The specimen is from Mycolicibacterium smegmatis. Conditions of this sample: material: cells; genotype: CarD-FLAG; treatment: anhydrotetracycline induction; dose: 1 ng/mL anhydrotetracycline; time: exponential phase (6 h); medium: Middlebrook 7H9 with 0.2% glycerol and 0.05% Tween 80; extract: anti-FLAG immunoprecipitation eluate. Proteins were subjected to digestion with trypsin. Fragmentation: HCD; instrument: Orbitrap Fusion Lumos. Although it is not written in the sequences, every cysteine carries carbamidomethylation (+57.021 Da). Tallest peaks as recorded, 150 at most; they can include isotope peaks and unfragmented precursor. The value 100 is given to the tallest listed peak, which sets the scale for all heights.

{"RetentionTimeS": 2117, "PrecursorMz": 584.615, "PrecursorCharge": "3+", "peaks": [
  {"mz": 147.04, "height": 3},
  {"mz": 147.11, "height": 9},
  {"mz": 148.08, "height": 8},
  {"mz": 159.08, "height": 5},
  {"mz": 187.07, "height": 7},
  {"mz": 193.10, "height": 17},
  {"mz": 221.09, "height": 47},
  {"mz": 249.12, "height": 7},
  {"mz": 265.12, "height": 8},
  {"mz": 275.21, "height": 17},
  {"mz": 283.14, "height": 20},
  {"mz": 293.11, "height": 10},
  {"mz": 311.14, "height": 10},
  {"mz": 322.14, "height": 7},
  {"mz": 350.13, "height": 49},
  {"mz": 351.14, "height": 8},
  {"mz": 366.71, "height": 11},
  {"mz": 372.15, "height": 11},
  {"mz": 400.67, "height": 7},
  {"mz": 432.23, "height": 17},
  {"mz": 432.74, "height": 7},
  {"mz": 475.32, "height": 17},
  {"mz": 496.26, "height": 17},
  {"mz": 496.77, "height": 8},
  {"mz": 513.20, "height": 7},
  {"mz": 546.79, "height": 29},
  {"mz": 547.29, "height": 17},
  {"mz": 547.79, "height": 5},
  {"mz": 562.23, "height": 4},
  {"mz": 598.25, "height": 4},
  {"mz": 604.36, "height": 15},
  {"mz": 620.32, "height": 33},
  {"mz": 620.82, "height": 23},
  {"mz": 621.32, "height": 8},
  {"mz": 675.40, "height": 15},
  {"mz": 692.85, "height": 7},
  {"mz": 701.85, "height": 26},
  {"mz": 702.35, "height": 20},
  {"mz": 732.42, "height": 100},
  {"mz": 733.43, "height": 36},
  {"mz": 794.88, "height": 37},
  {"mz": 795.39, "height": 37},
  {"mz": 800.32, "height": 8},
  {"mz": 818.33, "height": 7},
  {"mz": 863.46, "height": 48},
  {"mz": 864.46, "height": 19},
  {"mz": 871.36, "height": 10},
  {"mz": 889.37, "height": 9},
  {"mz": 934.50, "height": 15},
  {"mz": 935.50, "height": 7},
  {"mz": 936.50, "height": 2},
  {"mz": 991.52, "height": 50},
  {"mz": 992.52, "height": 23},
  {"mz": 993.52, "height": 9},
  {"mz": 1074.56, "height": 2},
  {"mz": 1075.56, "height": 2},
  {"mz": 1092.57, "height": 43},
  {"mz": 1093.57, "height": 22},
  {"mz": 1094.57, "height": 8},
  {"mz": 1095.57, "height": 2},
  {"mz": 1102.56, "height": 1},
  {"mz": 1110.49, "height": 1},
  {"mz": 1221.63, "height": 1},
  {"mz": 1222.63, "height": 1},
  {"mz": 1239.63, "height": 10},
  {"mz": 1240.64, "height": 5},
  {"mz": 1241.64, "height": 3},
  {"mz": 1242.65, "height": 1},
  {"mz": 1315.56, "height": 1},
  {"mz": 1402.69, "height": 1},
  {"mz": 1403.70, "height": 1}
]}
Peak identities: 147.11 (y1 +K) | 275.21 (y2 +K) | 475.32 (y4 +SI) | 604.36 (y5 +E) | 675.40 (y6 +A) | 732.42 (y7 +G) | 366.71 (y7^2+) | 863.46 (y8 +M) | 432.23 (y8^2+) | 934.50 (y9 +A) | 991.52 (y10 +G) | 496.26 (y10^2+) | 1092.57 (y11 +T) | 546.79 (y11^2+) | 1239.63 (y12 +F) | 620.32 (y12^2+) | 1402.69 (y13 +Y) | 701.85 (y13^2+) | 794.88 (y15^2+ +GE) | 221.09 (b2 +YG) | 350.13 (b3 +E) | 513.20 (b4 +Y) | 818.33 (b7 +FTG) | 889.37 (b8 +A) | 1074.56 (y11-18) | 1221.63 (y12-18) | 692.85 (y13-18^2+) | 800.32 (b7-18) | 871.36 (b8-18) | 193.10 (a2) | 322.14 (a3) | 159.08 (internal-TG) | 187.07 (internal-GE) | 249.12 (internal-FT) | 265.12 (internal-EY-28) | 283.14 (internal-YF-28) | 293.11 (internal-EY) | 311.14 (internal-YF) | 351.14 (b3 M+1) | 432.74 (y8^2+ M+1) | 496.77 (y10^2+ M+1) | 547.29 (y11^2+ M+1) | 547.79 (y11^2+ M+2) | 620.82 (y12^2+ M+1) | 621.32 (y12^2+ M+2) | 702.35 (y13^2+ M+1) | 733.43 (y7 M+1) | 795.39 (y15^2+ M+1) | 864.46 (y8 M+1) | 935.50 (y9 M+1) | 936.50 (y9 M+2) | 992.52 (y10 M+1) | 993.52 (y10 M+2) | 1075.56 (y11-18 M+1) | 1093.57 (y11 M+1) | 1094.57 (y11 M+2) | 1095.57 (y11 M+3) | 1222.63 (y12-18 M+1) | 1240.64 (y12 M+1) | 1241.64 (y12 M+2) | 1242.65 (y12 M+3) | 1403.70 (y13 M+1)
Putative peptide: YGEYFTGAMGAESIKK 99%
Modified residues: none
Cleavages seen: 14 of 15
Protein: DNA-directed RNA polymerase subunit beta' (rpoC, A0QS66)
Position in protein: 248-263
Organism: Mycolicibacterium smegmatis